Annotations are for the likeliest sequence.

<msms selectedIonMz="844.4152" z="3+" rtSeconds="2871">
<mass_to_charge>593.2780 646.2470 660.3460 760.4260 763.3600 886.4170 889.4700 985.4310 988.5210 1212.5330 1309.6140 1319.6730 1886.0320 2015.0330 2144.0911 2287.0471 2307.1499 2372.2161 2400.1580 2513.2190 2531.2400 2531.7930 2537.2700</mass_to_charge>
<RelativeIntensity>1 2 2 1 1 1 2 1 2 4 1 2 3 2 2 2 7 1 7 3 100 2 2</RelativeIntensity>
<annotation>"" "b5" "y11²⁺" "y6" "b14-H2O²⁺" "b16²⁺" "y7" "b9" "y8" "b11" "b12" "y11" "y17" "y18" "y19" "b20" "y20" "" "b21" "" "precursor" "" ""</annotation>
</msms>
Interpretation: SHYEEGPGKNLPFSVENKWSLL (confident)
Intensity explained: 94% | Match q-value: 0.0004 | From protein: Cytochrome c oxidase subunit 7C, mitochondrial (COX7C, P15954) | Protein positions: 17-38 | Taxon: Homo sapiens | Precursor neutral mass: 2530.224 Da | Order not fixed by the main ion series: S1-H2, G6-K9, N10-L11, F13-S14, N17-S20

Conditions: The sample material stems from Homo sapiens. The sample: material: pleural effusion cells; clinical group: epithelioid malignant pleural mesothelioma; extract: HLA class I peptides (W6/32 immunoprecipitation). Sample preparation did not include digestion with a protease. Recorded on Bruker Daltonics timsTOF series.